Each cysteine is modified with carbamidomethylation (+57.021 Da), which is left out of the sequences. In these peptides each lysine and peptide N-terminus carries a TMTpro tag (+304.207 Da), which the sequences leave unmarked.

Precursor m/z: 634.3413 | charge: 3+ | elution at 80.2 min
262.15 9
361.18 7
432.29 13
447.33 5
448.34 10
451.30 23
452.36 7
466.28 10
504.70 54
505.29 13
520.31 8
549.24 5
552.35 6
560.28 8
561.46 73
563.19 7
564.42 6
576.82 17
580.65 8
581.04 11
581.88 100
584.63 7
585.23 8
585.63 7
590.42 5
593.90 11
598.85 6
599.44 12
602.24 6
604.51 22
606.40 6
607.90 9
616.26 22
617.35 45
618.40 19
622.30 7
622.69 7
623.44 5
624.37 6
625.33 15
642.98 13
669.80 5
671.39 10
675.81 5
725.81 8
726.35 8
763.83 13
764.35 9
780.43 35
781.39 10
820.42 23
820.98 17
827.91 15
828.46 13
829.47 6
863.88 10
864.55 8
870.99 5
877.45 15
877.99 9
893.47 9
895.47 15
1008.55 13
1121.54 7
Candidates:
- QAEFDILYGQGISR (0.99)
Modified residues: only the fixed ones
Molecular formula: C79[13C]7H134N20[15N]2O26
Mass error: +0.3 ppm
Neutral mass: 1900.002 Da
Marked peaks:
262.15	y2
432.29	y4
560.28	y5
617.35	y6
893.47	y8
447.33	y8^2+
895.47	b5
1008.55	b6
504.70	b6^2+
642.98	b8^2+
671.39	b9^2+
763.83	b11^2+
820.42	b12^2+
863.88	b13^2+
599.44	y6-H2O
616.26	b3-NH3
877.45	b5-H2O
561.46	y10^2+ or b7^2+
780.43	y7 or b4
618.40	y6 iso1

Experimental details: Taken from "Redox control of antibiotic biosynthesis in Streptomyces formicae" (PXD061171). Source organism: Streptomyces formicae. Sample conditions: material: whole-cell biomass; medium: SFM agar; time: 5 days growth. Protease: trypsin. The instrument in this experiment was Orbitrap Eclipse; ions were fragmented by CID. Low-resolution MS/MS; allow 0.5 m/z on fragment masses.